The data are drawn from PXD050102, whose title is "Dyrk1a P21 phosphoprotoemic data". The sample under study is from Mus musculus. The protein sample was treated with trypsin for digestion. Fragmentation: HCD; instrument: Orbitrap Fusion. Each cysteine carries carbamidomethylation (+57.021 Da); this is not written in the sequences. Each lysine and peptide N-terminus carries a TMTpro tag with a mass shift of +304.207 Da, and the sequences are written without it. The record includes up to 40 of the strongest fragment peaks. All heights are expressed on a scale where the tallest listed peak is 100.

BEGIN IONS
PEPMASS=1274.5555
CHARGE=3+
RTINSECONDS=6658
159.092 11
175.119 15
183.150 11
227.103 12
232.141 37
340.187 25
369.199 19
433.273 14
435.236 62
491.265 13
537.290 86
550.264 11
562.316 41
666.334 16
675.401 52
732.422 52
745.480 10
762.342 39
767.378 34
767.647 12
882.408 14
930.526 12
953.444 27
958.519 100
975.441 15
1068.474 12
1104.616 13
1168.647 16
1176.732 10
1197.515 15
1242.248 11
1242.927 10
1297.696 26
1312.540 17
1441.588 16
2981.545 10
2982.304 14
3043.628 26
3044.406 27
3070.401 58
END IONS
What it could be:
1. GAELGPEPLELS[Phospho]DSGDDAGWEDEDADTEPAHGR [tentative]
2. GAELGPEPLELSDS[Phospho]GDDAGWEDEDADTEPAHGR [tentative]
Protein match: Protein arginine N-methyltransferase 3 (Prmt3, Q922H1)
Measured neutral mass: 3820.645 Da
Annotated peaks, taking the likeliest candidate:
159.092,W immonium
175.119,y1
227.103,PE internal
232.141,y2
340.187,EPL internal
369.199,y3
433.273,b2
537.290,y5
562.316,b3
666.334,y6
675.401,b4
732.422,b5
767.378,y7
882.408,y8
930.526,a7
953.444,y9
958.519,b7
1068.474,y10
1168.647,b9
1197.515,y11
1297.696,b10
1312.540,y12
1441.588,y13